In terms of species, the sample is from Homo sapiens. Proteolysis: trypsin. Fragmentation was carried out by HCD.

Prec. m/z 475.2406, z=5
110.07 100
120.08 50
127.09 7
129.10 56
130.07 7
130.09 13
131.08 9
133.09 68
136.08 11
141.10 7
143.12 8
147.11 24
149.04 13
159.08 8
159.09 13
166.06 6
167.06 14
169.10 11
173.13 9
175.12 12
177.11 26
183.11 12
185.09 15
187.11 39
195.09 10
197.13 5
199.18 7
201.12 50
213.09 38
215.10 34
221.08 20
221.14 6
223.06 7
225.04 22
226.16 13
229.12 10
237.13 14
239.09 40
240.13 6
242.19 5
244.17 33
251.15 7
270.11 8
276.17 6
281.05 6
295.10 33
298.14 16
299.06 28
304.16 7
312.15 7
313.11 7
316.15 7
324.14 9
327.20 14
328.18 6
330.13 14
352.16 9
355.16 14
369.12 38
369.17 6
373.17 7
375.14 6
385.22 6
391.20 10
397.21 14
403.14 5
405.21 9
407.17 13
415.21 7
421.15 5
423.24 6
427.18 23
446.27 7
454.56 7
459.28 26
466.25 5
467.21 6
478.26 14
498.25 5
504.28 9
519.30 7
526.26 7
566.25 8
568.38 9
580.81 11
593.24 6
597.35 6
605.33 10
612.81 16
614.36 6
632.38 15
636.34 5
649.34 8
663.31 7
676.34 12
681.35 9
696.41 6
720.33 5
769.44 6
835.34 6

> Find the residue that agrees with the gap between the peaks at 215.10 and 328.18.
Gap of 113.08 observed, consistent with residue mass 113.08 for leucine or isoleucine (L/I).

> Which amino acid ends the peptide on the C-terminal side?
Residue: lysine (K).

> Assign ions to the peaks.
imm. H at 110.07 | y1-H2O at 129.10 | y1-NH3 at 130.09 | y1 at 147.11 | imm. W at 159.09 | a2 at 187.11 | b2 at 215.10 | y2-H2O at 226.16 | y2 at 244.17 | internal GPD at 270.11 | internal DIS-H2O at 298.14 | internal PDV at 312.15 | internal DIS at 316.15 | y3-CH4SO at 327.20 | b3 at 328.18 | internal DVD at 330.13 | internal DVH at 352.16 | y6²⁺ at 385.22 | y3 at 391.20 | b4-H2O at 397.21 | internal HGPD at 407.17 | b4 at 415.21 | internal PDVD at 427.18 | y7-CH4SO²⁺ at 446.27 | y11³⁺ at 454.56 | y7²⁺ at 478.26 | y5-CH4SO at 568.38 | y10-CH4SO²⁺ at 580.81 | y10²⁺ at 612.81 | y5 at 632.38 | internal PDVDVH at 663.31 | y11²⁺ at 681.35 | y6 at 769.44

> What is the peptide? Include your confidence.
VDISAPDVDVHGPDWHLKM[Oxidation]PK
Posterior probability: 0.99
Could also be: none

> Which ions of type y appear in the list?
y1, y2, y3, y5, y6, y7, y10 and y11.